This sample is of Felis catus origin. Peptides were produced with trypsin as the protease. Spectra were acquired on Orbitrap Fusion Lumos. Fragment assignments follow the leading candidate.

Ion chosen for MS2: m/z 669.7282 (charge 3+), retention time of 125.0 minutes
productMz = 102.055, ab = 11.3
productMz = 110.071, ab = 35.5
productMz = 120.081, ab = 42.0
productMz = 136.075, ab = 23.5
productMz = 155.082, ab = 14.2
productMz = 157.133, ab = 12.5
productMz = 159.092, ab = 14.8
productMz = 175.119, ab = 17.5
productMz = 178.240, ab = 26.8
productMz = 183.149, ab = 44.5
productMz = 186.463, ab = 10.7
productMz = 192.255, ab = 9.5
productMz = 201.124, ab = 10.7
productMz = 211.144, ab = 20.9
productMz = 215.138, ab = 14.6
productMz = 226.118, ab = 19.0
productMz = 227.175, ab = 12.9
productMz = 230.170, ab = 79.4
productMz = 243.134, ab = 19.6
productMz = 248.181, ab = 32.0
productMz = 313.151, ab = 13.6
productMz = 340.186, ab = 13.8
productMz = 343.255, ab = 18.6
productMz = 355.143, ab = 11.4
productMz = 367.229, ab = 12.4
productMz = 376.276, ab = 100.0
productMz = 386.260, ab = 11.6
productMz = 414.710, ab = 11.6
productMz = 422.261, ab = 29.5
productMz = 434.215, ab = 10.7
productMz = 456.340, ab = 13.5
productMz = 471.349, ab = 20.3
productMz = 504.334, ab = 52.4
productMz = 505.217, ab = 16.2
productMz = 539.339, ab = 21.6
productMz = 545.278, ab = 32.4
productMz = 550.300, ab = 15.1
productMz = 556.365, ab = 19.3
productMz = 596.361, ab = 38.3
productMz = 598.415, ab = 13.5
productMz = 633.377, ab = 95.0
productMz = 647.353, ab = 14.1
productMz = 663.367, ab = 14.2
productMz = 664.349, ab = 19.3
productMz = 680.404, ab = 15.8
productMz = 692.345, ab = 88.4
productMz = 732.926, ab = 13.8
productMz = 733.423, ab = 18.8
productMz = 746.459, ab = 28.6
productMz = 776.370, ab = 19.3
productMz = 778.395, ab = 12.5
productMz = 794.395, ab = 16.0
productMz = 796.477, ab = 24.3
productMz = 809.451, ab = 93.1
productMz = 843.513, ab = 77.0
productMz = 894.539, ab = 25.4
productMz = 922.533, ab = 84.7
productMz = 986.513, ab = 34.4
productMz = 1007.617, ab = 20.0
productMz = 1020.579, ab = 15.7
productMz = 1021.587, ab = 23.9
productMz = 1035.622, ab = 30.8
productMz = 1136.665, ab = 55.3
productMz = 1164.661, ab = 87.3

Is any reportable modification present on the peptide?
Modified: yes (a TMT 6/10/11-plex tag on K15).

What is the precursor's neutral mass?
2006.163 Da, obtained as 3 × (m/z − 1.00728).

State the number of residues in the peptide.
15 residues long.

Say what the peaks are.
[(376.28, "y1 +K[TMT6plex]"), (504.33, "y2 +Q"), (633.38, "y3 +E"), (746.46, "y4 +I"), (843.51, "y5 +P"), (422.26, "y5^2"), (243.13, "b2 +EI"), (680.40, "b6"), (809.45, "b7 +E"), (922.53, "b8 +L"), (1035.62, "b9 +L"), (1164.66, "b10 +E"), (550.30, "b5-NH3"), (102.06, "a1"), (215.14, "a2"), (894.54, "a8"), (1007.62, "a9"), (1136.67, "a10"), (183.15, "int PI-CO"), (211.14, "int PI"), (227.18, "int LL"), (340.19, "int LEP"), (230.17, "whole tag")]

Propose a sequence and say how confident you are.
#1 EIRPALELLEPIEQK[TMT6plex] (very high)

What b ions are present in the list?
b2, b6, b7, b8, b9 and b10.

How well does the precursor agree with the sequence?
From the calculated m/z, 669.7278, an error of +0.6 ppm follows.

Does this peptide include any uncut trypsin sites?
Missed cleavages: none.